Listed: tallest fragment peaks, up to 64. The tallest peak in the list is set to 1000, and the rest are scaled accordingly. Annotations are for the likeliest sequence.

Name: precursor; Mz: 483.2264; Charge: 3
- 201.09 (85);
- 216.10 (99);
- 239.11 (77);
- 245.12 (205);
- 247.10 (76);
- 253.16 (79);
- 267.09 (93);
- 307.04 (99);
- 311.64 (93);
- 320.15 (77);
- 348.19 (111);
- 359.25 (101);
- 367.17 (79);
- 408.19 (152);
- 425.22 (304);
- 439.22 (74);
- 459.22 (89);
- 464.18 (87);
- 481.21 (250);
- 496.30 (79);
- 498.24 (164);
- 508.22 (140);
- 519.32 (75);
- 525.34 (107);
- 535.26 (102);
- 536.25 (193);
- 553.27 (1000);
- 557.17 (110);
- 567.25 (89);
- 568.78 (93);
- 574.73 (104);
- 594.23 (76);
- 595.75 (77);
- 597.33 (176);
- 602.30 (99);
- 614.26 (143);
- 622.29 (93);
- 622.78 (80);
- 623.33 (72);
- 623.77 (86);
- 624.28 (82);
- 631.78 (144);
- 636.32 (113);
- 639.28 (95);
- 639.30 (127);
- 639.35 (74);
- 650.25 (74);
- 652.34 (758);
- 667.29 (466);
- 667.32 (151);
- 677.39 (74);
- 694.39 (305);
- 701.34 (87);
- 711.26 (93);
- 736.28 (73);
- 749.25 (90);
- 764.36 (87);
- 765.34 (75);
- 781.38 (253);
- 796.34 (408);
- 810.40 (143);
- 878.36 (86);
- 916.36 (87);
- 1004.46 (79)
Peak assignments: b2 at 239.11, y2-NH3 at 245.12, b3 at 367.17, y3-NH3 at 408.19, y3 at 425.22, b4-NH3 at 464.18, b4 at 481.21, y4-H2O at 535.26, y4-NH3 at 536.25, y4 at 553.27, b5-NH3 at 650.25, y5 at 652.34, b5 at 667.29, y6-NH3 at 764.36, y6 at 781.38, b6 at 796.34, b7-NH3 at 878.36
Rank 1: THQNWEVQYSR [0.99]
Modifications: none; Calculated monoisotopic mass: 1446.6640 Da; Source protein: Protein YIF1A (YIF1A, O95070); Residues: 114-124; Species: Homo sapiens

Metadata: Sample from Homo sapiens. The digestion used trypsin. MS instrument: autoflex.